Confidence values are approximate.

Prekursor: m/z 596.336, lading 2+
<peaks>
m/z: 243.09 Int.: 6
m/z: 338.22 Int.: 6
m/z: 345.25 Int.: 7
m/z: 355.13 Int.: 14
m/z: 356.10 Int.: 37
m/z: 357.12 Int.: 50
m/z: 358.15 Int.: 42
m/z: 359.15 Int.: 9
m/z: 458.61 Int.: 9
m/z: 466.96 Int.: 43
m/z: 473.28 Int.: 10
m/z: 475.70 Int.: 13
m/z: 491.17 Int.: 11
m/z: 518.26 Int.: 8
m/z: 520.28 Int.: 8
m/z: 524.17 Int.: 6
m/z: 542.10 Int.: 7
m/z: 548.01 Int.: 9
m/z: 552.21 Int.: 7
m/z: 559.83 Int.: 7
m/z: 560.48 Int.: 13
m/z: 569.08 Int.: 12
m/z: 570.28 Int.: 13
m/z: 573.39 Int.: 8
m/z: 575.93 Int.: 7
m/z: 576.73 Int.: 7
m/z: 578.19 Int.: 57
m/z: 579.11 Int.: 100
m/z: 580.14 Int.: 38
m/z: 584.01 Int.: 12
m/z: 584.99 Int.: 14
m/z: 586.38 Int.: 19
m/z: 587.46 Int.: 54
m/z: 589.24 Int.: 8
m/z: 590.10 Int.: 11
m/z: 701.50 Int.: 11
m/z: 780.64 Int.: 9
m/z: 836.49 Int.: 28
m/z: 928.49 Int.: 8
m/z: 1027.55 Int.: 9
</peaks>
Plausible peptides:
1. ELISM[Dioxidation]IQVVK 0.90
Bonds covered: 5 of 9
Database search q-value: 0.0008
From protein: Receptor-type tyrosine-protein phosphatase C (PTPRC, P08575)
Position in protein: 1136-1145
Precursor neutral mass: 1190.657 Da
Residues whose order the peaks leave open: E1-L2, S4-M5, V8-K10
Fragment assignments: {"345.25": "y3", "473.28": "y4", "586.38": "y5", "836.49": "y7", "475.70": "y8 2+", "243.09": "b2", "356.10": "b3", "338.22": "b3-H2O", "589.24": "b5-NH3", "701.50": "b6-H2O", "928.49": "b8-H2O", "1027.55": "b9-H2O", "587.46": "precursor-H2O 2+"}

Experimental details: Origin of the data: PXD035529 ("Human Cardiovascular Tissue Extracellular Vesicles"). Recorded for this sample: organism: Homo sapiens; material: carotid artery tissue extracellular vesicles. Digested with trypsin. Spectra from Orbitrap Fusion Lumos, fragmentation method CID. Fragment masses are of low resolution, good to about 0.5 m/z.